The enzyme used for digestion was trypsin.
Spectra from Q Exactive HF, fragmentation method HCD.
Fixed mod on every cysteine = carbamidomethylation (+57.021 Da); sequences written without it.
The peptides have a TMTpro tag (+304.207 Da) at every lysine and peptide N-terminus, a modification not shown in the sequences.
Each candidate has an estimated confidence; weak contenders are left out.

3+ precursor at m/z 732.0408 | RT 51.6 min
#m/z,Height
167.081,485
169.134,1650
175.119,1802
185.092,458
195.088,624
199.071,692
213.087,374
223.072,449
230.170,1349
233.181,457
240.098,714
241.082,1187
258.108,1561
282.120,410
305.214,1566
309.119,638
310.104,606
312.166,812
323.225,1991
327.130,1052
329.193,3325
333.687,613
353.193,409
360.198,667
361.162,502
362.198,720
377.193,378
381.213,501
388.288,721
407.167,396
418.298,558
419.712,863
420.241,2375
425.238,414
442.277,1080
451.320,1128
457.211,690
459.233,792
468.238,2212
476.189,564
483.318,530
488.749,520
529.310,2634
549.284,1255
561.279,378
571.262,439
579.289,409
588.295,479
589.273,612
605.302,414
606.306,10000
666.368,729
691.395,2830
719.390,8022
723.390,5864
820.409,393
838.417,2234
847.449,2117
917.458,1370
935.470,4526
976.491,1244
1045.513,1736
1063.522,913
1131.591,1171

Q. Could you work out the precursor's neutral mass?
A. 2193.101 Da = 3 × (m/z − 1.00728).

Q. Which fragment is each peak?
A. 175.119 y1 +R, 329.193 y3 +PG, 442.277 y4 +L, 529.310 y5 +S, 666.368 y6 +H, 333.687 y6^2, 723.390 y7 +G, 362.198 y7^2, 838.417 y8 +N[+0.9840], 419.712 y8^2, 935.470 y9 +P, 468.238 y9^2, 1131.591 y11 +PV, 420.241 b1 +D, 549.284 b2 +E, 606.306 b3 +G, 719.390 b4 +I, 847.449 b5 +Q, 976.491 b6 +E, 1063.522 b7 +S, 312.166 y3-NH3, 353.193 y7-H2O^2, 820.409 y8-H2O, 917.458 y9-H2O, 459.233 y9-H2O^2, 588.295 b3-H2O, 1045.513 b7-H2O, 691.395 a4, 167.081 internal SP-H2O, 185.092 internal SP, 195.088 internal GH, 213.087 internal PN[+0.9840], 240.098 internal QE-H2O, 258.108 internal QE, 282.120 internal GHS, 381.213 internal SPVP, 407.167 internal PN[+0.9840]GH, 305.214 intact tag

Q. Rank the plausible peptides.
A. DEGIQESPVPN[+0.9840]GHSLPGR 99%

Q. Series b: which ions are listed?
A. b1, b2, b3, b4, b5, b6 and b7.

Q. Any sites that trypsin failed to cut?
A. No, none.

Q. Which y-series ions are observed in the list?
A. y1, y3, y4, y5, y6, y7, y8, y9 and y11.

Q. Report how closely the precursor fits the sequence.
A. Error in ppm: +0.9 (calculated m/z 732.0402).